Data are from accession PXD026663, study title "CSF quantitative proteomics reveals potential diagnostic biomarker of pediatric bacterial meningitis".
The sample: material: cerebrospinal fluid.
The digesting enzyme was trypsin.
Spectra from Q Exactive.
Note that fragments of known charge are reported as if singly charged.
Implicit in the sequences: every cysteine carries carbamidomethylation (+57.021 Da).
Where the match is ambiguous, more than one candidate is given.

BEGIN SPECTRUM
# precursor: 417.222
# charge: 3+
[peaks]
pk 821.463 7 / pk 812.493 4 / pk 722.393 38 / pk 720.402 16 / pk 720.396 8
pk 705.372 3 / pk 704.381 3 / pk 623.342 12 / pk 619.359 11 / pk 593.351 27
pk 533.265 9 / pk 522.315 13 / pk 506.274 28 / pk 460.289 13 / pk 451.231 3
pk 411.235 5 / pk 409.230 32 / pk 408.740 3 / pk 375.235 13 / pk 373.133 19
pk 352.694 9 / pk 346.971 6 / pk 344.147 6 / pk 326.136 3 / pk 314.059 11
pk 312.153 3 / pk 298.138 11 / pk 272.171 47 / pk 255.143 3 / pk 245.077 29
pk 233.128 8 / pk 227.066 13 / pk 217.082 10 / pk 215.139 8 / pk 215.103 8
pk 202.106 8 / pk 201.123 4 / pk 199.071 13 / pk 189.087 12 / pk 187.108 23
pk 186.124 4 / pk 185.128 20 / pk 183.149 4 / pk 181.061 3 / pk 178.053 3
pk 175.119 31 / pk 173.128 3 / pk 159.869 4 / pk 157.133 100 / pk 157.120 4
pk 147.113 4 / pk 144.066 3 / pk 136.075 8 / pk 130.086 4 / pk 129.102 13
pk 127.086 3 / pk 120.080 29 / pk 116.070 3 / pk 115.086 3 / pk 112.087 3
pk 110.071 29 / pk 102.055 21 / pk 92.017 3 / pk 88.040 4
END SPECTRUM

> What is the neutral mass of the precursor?
First m/z − 1.00728, then × 3: 1248.644 Da.

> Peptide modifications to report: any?
Negative.

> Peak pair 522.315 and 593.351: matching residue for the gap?
Difference 71.036, in line with alanine (A) (residue mass 71.037).

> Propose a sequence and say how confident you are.
ALEDVEALHPR
Confidence in the match: very high, 99%

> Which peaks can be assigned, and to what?
157.13 is a2, 272.17 is y2, 722.39 is y6, 409.23 is y3, 175.12 is y1, 110.07 is H immonium, 245.08 is int. ED, 593.35 is y5, 187.11 is int. DV-28, 102.06 is E immonium, 185.13 is b2, 522.32 is y4, 227.07 is int. ED-18, 217.08 is int. ED-28, 533.27 is y9^2, 352.69 is y6-18^2, 215.10 is int. DV, 821.46 is y7, 344.15 is int. EDV, 411.24 is y7^2, 88.04 is D immonium, 326.14 is int. EDV-18, 112.09 is R-17 immonium, 704.38 is y6-18, 255.14 is y2-17, 451.23 is int. EALH, 705.37 is y6-17

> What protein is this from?
Repulsive guidance molecule B (RGMB, Q6NW40), residues 391 to 401.

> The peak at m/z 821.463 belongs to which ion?
m/z 821.463 = y7; the last 7 residues (VEALHPR), charge 1+.

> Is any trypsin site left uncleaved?
None.

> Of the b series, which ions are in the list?
b2.